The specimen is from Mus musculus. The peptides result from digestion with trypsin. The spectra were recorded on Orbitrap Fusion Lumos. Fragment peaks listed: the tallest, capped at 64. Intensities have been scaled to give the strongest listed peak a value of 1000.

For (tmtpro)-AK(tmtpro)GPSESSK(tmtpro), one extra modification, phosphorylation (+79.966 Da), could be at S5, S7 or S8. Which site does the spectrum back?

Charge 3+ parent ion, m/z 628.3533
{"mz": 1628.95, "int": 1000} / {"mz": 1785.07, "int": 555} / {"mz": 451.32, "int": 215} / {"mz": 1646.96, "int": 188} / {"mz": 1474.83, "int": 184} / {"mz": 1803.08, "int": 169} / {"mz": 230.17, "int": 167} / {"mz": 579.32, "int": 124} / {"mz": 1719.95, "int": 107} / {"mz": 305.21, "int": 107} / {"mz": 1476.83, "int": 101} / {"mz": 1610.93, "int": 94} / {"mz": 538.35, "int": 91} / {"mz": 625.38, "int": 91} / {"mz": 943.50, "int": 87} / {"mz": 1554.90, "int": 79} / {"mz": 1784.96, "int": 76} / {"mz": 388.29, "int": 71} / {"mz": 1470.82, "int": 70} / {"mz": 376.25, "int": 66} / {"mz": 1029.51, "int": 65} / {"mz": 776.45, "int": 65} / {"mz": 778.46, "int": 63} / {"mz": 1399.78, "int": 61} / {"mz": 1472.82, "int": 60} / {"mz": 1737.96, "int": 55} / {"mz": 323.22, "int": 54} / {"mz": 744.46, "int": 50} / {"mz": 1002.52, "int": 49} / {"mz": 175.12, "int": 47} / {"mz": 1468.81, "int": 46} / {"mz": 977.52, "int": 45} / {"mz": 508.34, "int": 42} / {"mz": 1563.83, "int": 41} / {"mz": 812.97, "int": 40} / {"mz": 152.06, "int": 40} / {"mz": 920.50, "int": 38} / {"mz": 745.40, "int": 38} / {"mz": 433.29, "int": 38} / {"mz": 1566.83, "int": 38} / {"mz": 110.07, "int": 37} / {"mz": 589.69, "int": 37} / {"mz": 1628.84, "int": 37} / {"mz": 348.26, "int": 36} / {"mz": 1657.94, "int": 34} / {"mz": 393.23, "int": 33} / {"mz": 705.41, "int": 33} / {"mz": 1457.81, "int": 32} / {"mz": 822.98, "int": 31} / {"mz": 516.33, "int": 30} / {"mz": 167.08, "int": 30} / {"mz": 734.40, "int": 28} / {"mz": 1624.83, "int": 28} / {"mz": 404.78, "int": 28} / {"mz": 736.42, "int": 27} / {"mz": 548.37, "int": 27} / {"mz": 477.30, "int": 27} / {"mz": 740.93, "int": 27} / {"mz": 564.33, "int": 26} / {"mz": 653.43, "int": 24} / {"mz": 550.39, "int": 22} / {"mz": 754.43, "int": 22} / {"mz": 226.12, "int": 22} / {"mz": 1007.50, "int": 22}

There is a fit between y3 at 625.38 and y4 at 754.43 and S5, and none between y3 at 625.38 and y4 at 754.43 and S7. y2 at 538.35, y3 at 625.38 and y4 at 754.43 can be explained by S5 but not by S8. So it is S5: (tmtpro)-AK(tmtpro)GPS(ph)ESSK(tmtpro).

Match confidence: 0.99
Ions assigned: 451.32 = y1, 305.21 = whole tag, 538.35 = y2, 625.38 = y3, 376.25 = b1, 977.52 = y7-H3PO4, 920.50 = y6-H3PO4, 745.40 = y8-H2O++, 433.29 = b3++, 348.26 = a1, 705.41 = y8-H3PO4++, 516.33 = b5-H3PO4++, 404.78 = b2++, 736.42 = y4-H2O, 754.43 = y4